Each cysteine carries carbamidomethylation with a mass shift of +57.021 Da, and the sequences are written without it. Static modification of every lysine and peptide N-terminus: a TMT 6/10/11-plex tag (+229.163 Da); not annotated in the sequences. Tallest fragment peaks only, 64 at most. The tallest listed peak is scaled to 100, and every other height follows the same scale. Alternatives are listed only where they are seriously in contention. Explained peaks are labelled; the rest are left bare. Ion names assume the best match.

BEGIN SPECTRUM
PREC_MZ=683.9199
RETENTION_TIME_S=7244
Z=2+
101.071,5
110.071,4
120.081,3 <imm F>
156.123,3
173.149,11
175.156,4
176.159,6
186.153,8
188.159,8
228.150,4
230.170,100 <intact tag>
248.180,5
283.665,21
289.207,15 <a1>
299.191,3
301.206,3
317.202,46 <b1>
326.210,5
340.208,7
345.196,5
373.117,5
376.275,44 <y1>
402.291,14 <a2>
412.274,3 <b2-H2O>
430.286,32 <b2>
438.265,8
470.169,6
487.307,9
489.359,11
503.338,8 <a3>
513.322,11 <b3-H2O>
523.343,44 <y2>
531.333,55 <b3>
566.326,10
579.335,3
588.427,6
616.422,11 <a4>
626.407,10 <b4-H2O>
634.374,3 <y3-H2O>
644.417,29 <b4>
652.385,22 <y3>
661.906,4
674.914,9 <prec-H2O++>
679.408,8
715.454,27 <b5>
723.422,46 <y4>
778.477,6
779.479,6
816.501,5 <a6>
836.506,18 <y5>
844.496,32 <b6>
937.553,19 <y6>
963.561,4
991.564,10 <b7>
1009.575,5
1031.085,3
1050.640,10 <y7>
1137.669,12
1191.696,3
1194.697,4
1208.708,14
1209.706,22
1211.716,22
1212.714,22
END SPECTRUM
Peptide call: SLTIAEFK, probability 99%
Chemical formula: C58[13C]8H109N11[15N]2O17
Precursor error: -1.5 ppm
Taxon: Mus musculus
Precursor neutral mass: 1365.825 Da

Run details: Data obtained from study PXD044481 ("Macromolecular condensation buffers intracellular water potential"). Species sampled: Mus musculus. The sample: material: primary lung fibroblasts; tmt channels: control, hypoosmotic, hyperosmotic, low temperature, high temperature (duplicates) mixed in one run. Digestion enzyme: trypsin. Instrument = Q Exactive; fragmentation = HCD.